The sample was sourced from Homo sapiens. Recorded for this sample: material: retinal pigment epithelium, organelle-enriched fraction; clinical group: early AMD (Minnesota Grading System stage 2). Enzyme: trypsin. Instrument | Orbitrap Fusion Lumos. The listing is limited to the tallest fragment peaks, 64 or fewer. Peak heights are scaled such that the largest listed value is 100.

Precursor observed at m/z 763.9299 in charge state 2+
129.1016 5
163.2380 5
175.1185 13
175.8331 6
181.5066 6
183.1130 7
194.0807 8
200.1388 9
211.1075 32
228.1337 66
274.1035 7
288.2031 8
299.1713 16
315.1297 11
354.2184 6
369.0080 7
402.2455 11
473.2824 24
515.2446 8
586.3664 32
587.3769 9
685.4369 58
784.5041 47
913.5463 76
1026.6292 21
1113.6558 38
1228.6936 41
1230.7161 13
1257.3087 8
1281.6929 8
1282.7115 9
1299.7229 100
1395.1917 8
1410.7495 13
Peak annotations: 175.1185 y1+, 288.2031 y2+, 402.2455 y3+, 473.2824 y4+, 586.3664 y5+, 685.4369 y6+, 784.5041 y7+, 913.5463 y8+, 1026.6292 y9+, 1113.6558 y10+, 1228.6936 y11+, 1299.7229 y12+, 228.1337 b2+, 299.1713 b3+, 1410.7495 y13-NH3+, 211.1075 b2-NH3+, 200.1388 a2+, 274.1035 int. ADS, 315.1297 int. QAD
Suggested sequence: VQADSLEVVLANLR
Conf.: confident, 99%
Modifications: none; Monoisotopic mass: 1525.8464 Da; Precursor mass error: -0.8 ppm; Matched intensity: 85%; Protein match: Protocadherin-15 (PCDH15, Q96QU1); Observed mass: 1525.845 Da; Order not fixed by the main ion series: V1-Q2